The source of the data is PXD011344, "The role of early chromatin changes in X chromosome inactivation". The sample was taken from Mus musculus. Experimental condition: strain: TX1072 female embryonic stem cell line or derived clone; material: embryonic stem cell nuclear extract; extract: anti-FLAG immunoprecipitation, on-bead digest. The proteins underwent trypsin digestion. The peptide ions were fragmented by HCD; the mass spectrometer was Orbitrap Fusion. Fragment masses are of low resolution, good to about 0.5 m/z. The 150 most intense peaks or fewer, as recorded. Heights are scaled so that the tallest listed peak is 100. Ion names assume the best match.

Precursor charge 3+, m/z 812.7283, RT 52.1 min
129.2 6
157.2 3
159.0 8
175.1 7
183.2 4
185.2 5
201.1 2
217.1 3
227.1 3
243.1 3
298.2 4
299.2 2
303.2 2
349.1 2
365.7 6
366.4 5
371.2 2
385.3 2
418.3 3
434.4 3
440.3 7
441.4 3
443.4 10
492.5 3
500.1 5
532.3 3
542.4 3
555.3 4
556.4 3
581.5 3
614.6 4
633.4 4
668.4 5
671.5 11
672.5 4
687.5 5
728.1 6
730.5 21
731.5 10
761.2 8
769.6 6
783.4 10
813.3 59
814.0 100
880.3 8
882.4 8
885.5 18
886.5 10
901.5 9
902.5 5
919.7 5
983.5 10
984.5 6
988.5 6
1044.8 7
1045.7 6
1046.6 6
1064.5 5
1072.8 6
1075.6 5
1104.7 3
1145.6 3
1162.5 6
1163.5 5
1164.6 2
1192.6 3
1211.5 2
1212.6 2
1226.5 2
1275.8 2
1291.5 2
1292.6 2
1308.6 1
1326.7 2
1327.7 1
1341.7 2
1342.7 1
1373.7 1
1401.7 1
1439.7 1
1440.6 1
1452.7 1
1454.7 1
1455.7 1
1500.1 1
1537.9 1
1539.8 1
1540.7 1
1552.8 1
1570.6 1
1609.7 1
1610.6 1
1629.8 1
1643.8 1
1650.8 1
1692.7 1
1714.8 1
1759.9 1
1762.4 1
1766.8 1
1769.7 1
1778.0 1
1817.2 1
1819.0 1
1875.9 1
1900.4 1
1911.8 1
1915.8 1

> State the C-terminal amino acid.
R, arginine.

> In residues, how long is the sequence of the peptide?
Its length is 25 residues.

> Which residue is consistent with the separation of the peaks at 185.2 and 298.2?
The peaks are 113.0 apart, matching leucine or isoleucine (L/I) with residue mass 113.1.

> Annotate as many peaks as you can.
175.1 is y1 +R; 418.3 is y4 +GSV; 532.3 is y5 +N; 633.4 is y6 +T; 365.7 is y7^2 +P; 901.5 is y9 +GN; 988.5 is y10 +S; 1075.6 is y11 +S; 1162.5 is y12 +S; 1275.8 is y13 +L; 185.2 is b2 +LA; 298.2 is b3 +L; 1064.5 is b11; 581.5 is b12^2 +P; 730.5 is y7 or y15^2; 902.5 is y9 isotope; 1163.5 is y12 isotope

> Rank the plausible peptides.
{"LALEGGYSEGSPLSSSGNPTNGSVR": 0.99}

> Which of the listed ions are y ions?
y1, y4, y5, y6, y7, y9, y10, y11, y12 and y13.

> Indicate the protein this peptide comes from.
NEDD4-binding protein 2-like 2 (N4bp2, F8VQG7), residues 151 to 175.

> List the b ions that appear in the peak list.
b2, b3, b11 and b12.